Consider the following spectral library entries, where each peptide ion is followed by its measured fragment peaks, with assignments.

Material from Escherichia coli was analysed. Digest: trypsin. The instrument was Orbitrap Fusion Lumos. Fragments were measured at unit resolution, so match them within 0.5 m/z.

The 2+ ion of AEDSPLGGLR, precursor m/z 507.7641
102.1[28]; 110.1[40]; 120.1[11]
129.1[34]; 130.1[18]; 136.1[12]
143.1[19]; 147.1[13]; 155.1[31]
157.0[14]; 159.1[13]; 169.1[11]
171.1[14]; 173.0[100] a2; 175.1[50] y1
183.2[18]; 185.1[12]; 187.1[18]
199.1[13]; 201.1[70] b2; 203.2[12]
204.2[13]; 211.1[10]; 213.1[9]
215.1[12]; 227.1[25]; 245.1[15]
254.1[15]; 283.1[11]; 284.1[11]
288.2[12] y2; 295.2[17]; 298.1[11] b3-H2O
306.7[16] y6 2+; 307.2[13]; 314.2[12]
316.1[19] b3; 322.2[11]; 325.2[11]
332.2[12]; 345.3[12] y3; 350.1[12]
360.1[9]; 367.2[11]; 379.1[11]
385.2[22] y4-NH3 or b4-H2O; 393.2[15]; 402.2[51] y4
403.1[15] b4; 409.2[10]; 438.3[9]
443.2[20]; 457.2[40]; 458.2[19]
515.3[31] y5; 570.3[15]; 595.4[12]
612.4[88] y6; 613.3[33]; 699.4[68] y7
700.4[20] y7 isotope; 796.4[19]; 814.4[69] y8
815.4[34] y8 isotope
Probability correct: 99%